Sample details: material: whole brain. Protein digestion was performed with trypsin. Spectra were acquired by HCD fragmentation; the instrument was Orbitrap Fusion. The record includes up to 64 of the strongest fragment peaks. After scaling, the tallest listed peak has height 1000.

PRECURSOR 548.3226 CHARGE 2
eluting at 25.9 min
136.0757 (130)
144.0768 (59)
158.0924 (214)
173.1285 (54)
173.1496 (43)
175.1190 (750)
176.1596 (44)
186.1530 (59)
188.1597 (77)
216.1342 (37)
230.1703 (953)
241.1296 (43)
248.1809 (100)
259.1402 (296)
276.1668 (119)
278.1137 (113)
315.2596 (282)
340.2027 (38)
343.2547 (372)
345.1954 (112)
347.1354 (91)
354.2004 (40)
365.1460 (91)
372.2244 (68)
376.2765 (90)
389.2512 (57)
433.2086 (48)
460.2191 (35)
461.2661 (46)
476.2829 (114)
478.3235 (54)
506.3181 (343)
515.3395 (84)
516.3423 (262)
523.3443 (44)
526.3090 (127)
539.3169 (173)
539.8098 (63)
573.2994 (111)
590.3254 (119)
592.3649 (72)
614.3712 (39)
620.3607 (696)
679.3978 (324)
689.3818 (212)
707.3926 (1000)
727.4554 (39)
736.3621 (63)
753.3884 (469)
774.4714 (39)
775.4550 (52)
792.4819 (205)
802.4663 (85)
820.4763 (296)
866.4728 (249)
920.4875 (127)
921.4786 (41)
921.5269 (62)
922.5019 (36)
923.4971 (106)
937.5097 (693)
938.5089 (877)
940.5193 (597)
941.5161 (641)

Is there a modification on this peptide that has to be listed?
Yes, the peptide carries a TMT 6/10/11-plex tag on the N-terminus.

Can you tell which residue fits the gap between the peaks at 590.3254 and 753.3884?
It works out to 163.0630, which fits tyrosine (Y) (residue mass 163.0633).

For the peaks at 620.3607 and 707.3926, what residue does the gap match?
The match is serine (S): gap 87.0319, residue mass 87.0320.

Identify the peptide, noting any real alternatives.
[TMT6plex]-LYNSLTR (99%)

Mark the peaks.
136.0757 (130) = immonium Y
144.0768 (59) = unknown
158.0924 (214) = y1-17
173.1285 (54) = unknown
173.1496 (43) = unknown
175.1190 (750) = y1
176.1596 (44) = unknown
186.1530 (59) = unknown
188.1597 (77) = unknown
216.1342 (37) = unknown
230.1703 (953) = whole tag
241.1296 (43) = unknown
248.1809 (100) = unknown
259.1402 (296) = y2-17
276.1668 (119) = y2
278.1137 (113) = int YN
315.2596 (282) = a1
340.2027 (38) = unknown
343.2547 (372) = b1
345.1954 (112) = unknown
347.1354 (91) = int YNS-18
354.2004 (40) = unknown
365.1460 (91) = int YNS
372.2244 (68) = y3-17
376.2765 (90) = unknown
389.2512 (57) = y3
433.2086 (48) = unknown
460.2191 (35) = unknown
461.2661 (46) = unknown
476.2829 (114) = y4
478.3235 (54) = a2
506.3181 (343) = b2
515.3395 (84) = unknown
516.3423 (262) = unknown
523.3443 (44) = unknown
526.3090 (127) = unknown
539.3169 (173) = prec-18^2+
539.8098 (63) = prec-17^2+
573.2994 (111) = y5-17
590.3254 (119) = y5
592.3649 (72) = a3
614.3712 (39) = unknown
620.3607 (696) = b3
679.3978 (324) = a4
689.3818 (212) = b4-18
707.3926 (1000) = b4
727.4554 (39) = unknown
736.3621 (63) = y6-17
753.3884 (469) = y6
774.4714 (39) = unknown
775.4550 (52) = unknown
792.4819 (205) = a5
802.4663 (85) = b5-18
820.4763 (296) = b5
866.4728 (249) = unknown
920.4875 (127) = unknown
921.4786 (41) = unknown
921.5269 (62) = b6
922.5019 (36) = unknown
923.4971 (106) = unknown
937.5097 (693) = unknown
938.5089 (877) = unknown
940.5193 (597) = unknown
941.5161 (641) = unknown

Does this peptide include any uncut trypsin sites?
No missed cleavages.